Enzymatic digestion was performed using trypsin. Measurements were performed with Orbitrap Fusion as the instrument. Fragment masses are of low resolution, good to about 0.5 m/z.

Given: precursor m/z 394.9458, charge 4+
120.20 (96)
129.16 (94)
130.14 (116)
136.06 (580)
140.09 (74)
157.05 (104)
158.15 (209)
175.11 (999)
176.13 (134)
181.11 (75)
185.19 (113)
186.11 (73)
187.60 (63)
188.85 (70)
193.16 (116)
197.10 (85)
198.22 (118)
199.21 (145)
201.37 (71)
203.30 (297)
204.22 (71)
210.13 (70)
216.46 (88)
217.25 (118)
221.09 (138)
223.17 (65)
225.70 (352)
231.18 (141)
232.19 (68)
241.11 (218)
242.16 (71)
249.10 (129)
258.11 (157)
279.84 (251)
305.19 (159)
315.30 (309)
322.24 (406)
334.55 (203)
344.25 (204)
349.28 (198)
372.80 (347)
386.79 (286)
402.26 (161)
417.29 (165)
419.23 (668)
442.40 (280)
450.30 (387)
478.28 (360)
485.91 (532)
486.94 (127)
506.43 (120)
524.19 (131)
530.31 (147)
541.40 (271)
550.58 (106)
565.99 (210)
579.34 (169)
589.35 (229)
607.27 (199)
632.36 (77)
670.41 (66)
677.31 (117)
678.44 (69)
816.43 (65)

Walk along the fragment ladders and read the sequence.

A precursor at m/z 394.9458 with charge 4+ means a neutral mass of 1575.754 Da.

y series, read from the C-terminus, starting from water plus a proton (19.018):
y1 175.11: +156.09 = R
y2 322.24: +147.13 = F
y3 419.23: +96.99 = P
y5 677.31: +258.08 = maybe E + E
Between the last y ion and the whole peptide (MH+): 899.45 = a gap, not read here

b series, N-terminal residue first, counted from a proton (1.007):
b2 258.11: +257.10 = tentatively A + W, or C(+57.02) + P, or E + K/Q, or R + T, order unknown
b3 315.30: +57.19 = G
b4 478.28: +162.98 = Y
b5 607.27: +128.99 = E

b 607.27 plus y 677.31 differs from the neutral mass plus two protons by 293.19 = tentatively H + R, order unknown

These steps get as far as <257.10>GYE<293.19><258.08>PFR, leaving the gaps open.

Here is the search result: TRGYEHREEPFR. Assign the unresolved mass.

TR accounts for the 257.10 gap (calc. 257.149).
HR accounts for the 293.19 gap (calc. 293.160).
EE accounts for the 258.08 gap (calc. 258.085).
The whole peptide comes to 1575.754 Da, against 1575.754 measured.

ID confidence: high, 99%
Fragment annotation:
  120.20 imm F
  136.06 imm Y
  158.15 y1-NH3 or b3²⁺
  175.11 y1
  210.13 y3²⁺
  241.11 b2-NH3
  258.11 b2
  305.19 y2-NH3
  315.30 b3
  322.24 y2
  372.80 b6²⁺
  402.26 y3-NH3
  417.29 y6²⁺
  419.23 y3
  450.30 a4 or b7²⁺
  478.28 b4
  485.91 y7²⁺
  506.43 b8-H2O²⁺
  530.31 y4-H2O
  550.58 y8²⁺
  579.34 a5
  607.27 b5
  677.31 y5
  678.44 y5 13C
  816.43 y6-NH3